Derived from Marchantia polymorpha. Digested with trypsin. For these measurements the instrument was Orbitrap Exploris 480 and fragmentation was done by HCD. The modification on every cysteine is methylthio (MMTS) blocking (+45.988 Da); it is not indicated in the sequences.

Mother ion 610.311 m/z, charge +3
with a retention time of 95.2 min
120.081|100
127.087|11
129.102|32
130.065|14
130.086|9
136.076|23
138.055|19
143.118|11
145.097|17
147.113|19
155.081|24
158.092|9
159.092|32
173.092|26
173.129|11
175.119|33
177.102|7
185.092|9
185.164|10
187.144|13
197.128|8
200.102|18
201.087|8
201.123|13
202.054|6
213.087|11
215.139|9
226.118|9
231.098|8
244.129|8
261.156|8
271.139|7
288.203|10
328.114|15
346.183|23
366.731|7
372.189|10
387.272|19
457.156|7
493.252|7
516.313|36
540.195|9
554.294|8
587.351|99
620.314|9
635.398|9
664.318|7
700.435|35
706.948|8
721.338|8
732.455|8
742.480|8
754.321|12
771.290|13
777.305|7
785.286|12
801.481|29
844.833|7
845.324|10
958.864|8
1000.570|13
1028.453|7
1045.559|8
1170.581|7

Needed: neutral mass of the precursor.
With 1.00728 as the proton mass, (m/z − 1.00728) × 3 = 1827.911 Da.

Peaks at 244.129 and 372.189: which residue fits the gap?
The gap comes to 128.060. The residue that fits is glutamine (Q), residue mass 128.059.

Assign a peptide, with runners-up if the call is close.
TAAQLSPDDETIAEVLR (near certain)

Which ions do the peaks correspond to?
ion	m/z
a2	145.097
b2-H2O	155.081
y1-NH3	158.092
b2	173.092
y1	175.119
b3-H2O	226.118
b3	244.129
AAQ internal	271.139
y2	288.203
PDD internal	328.114
b4	372.189
y3	387.272
PDDE internal	457.156
y4	516.313
b6-H2O	554.294
y5	587.351
y11-H2O(2+)	620.314
y12-NH3(2+)	664.318
y6	700.435
y7	801.481
b10	1028.453
y9	1045.559

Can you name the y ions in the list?
y1, y2, y3, y4, y5, y6, y7 and y9.

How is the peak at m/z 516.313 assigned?
m/z 516.313 is y4: the last 4 residues (EVLR), charge 1+.

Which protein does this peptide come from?
Uncharacterized protein (AXG93_815s1280, A0A176W2N5), residues 180 to 196.